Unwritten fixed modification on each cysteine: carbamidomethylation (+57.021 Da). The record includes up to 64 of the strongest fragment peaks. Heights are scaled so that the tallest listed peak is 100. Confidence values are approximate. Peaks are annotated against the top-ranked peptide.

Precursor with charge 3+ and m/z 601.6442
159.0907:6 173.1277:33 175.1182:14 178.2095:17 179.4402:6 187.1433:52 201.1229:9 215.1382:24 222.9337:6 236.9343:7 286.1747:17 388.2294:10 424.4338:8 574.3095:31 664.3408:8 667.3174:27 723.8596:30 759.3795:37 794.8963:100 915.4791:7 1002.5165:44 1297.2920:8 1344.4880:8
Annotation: 175.1182 is y1, 667.3174 is y12++, 723.8596 is y13++, 759.3795 is y14++, 794.8963 is y15++, 215.1382 is b2, 286.1747 is b3, 187.1433 is a2
Interpretation: TLAAITESAAVDEAERR, strong, 90%
Modifications: none | Theoretical neutral mass: 1801.9170 Da | Matched intensity: 59% | Cleavages seen: 5 of 16 | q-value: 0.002 | Taxon: Mycolicibacterium smegmatis | Neutral mass: 1801.911 Da | Order not fixed by the main ion series: T1-L2, T6-R16

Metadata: The sample analysed here came from Mycolicibacterium smegmatis. Sample details: material: cells; genotype: ApeB-FLAG; treatment: anhydrotetracycline induction; dose: 10 ng/mL anhydrotetracycline; time: stationary phase (24 h); medium: Middlebrook 7H9 with 0.2% glycerol and 0.05% Tween 80; extract: anti-FLAG immunoprecipitation eluate. The peptides come from proteins digested with trypsin. These are HCD spectra acquired on Orbitrap Fusion Lumos.